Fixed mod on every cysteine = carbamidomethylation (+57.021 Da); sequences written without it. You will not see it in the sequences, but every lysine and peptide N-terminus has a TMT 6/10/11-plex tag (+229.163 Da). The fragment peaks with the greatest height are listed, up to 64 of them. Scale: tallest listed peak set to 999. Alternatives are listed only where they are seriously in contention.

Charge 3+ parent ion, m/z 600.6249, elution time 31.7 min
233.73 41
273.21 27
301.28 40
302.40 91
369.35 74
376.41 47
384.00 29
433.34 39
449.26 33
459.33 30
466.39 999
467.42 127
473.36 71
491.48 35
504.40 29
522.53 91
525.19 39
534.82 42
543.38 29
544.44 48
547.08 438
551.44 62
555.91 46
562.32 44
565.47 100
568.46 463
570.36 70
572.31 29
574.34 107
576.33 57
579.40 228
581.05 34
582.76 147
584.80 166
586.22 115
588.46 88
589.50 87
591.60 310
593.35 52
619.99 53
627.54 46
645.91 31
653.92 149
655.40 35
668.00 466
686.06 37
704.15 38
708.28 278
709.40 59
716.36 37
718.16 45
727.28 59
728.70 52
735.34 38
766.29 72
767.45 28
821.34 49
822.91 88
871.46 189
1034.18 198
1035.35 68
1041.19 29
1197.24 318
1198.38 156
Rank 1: AYEDYYYHPPPR
P(correct): 0.99
Error: +0.6 ppm
Matched intensity: 54%
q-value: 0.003
Protein's organism: Homo sapiens
Assigned peaks:
466.39 y4
668.00 b8^2
547.08 y8^2
1197.24 b7
708.28 b4
1034.18 b6
871.46 b5
1198.38 b7+i
467.42 y4+i
586.22 y5-NH3
302.40 y5^2
369.35 y3
766.29 y6
1035.35 b6+i
709.40 b4+i
593.35 b3
233.73 y4^2
301.28 b1
716.36 b9^2
449.26 y4-NH3
767.45 y6+i
273.21 a1

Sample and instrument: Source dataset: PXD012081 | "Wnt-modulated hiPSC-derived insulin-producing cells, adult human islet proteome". The analysed material came from Homo sapiens. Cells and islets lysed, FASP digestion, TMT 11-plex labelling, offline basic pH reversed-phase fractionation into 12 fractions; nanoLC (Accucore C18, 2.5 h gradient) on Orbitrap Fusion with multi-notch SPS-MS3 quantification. Sample details: run type: fraction series; material: hiPSC-derived pancreatic endocrine cells and adult pancreatic islets (mixed in TMT pool); extract: basic pH reversed-phase peptide fraction. Cleavage enzyme: trypsin. Data were collected with CID fragmentation on Orbitrap Fusion. Fragment masses are of low resolution, good to about 0.5 m/z.